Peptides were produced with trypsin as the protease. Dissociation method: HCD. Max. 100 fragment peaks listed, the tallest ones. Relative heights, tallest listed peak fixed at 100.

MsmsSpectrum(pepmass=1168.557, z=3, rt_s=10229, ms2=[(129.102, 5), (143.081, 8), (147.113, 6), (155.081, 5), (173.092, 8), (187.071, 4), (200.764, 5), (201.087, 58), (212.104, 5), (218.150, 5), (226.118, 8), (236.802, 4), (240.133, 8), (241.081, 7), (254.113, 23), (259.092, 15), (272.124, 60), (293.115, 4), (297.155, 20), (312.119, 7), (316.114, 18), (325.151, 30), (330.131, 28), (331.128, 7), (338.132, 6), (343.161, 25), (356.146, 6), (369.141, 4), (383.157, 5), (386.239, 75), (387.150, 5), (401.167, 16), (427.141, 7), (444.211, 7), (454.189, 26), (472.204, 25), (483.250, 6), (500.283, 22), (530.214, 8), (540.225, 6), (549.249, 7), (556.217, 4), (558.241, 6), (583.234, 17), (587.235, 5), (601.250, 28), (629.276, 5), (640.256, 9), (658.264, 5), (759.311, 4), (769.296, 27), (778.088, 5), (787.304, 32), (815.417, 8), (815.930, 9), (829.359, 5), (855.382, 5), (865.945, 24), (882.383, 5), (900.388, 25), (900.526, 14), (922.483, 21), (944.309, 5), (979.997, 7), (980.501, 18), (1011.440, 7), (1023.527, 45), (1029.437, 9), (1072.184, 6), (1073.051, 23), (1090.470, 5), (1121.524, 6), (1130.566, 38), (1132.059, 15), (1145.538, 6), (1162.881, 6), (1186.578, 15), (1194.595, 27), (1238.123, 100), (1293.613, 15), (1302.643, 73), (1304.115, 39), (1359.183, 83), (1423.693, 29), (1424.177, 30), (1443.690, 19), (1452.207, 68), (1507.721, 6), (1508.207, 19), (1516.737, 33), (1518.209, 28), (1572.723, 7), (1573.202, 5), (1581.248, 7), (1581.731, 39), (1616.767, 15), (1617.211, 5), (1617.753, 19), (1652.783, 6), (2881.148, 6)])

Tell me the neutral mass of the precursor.
M = (m/z − 1.00728) × 3 = 3502.649 Da.

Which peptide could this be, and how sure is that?
EAAAEEGELESQDVSDLTTVEREDSSLLNPAAK
Estimated confidence: 99%

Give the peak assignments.
129.102 -> y1-H2O | 143.081 -> int(AA) | 147.113 -> y1 | 173.092 -> a2 | 187.071 -> int(EG) | 201.087 -> b2 | 212.104 -> int(NP) | 218.150 -> y2 | 240.133 -> int(PAA) | 241.081 -> int(EE-H2O) | 254.113 -> b3-H2O | 259.092 -> int(EE) | 272.124 -> b3 | 312.119 -> int(AEE-H2O) | 316.114 -> int(EEG) | 325.151 -> b4-H2O | 330.131 -> int(AEE) | 343.161 -> b4 | 386.239 -> y4 | 387.150 -> int(AEEG) | 401.167 -> int(AAEE) | 444.211 -> a5 | 454.189 -> b5-H2O | 472.204 -> b5 | 483.250 -> y5-NH3 | 500.283 -> y5 | 583.234 -> b6-H2O | 601.250 -> b6 | 640.256 -> b7-H2O | 658.264 -> b7 | 759.311 -> a8 | 769.296 -> b8-H2O | 787.304 -> b8 | 815.417 -> y15^2 | 865.945 -> y16^2 | 882.383 -> b9-H2O | 900.388 -> b9 | 900.526 -> y9 | 922.483 -> y17^2 | 979.997 -> y18^2 | 1011.440 -> b10-H2O | 1023.527 -> y19^2 | 1029.437 -> b10 | 1073.051 -> y20^2 | 1130.566 -> y21^2 | 1162.881 -> prec-NH3^3 | 1194.595 -> y22^2 | 1238.123 -> y23^2 | 1293.613 -> y24-H2O^2 | 1302.643 -> y24^2 | 1359.183 -> y25^2 | 1423.693 -> y26^2 | 1443.690 -> y27-NH3^2 | 1452.207 -> y27^2 | 1507.721 -> y28-H2O^2 | 1508.207 -> y28-NH3^2 | 1516.737 -> y28^2 | 1572.723 -> y29-NH3^2 | 1581.248 -> y29^2 | 1616.767 -> y30^2

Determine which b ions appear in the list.
b2, b3, b4, b5, b6, b7, b8, b9 and b10.

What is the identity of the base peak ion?
Assignment for m/z 1238.123: y23^2, i.e. the last 23 residues (SQDVSDLTTVEREDSSLLNPAAK), charge 2+.

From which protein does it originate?
Transcription initiation factor TFIID subunit 11 (TAF11, Q15544), residues 50 to 82.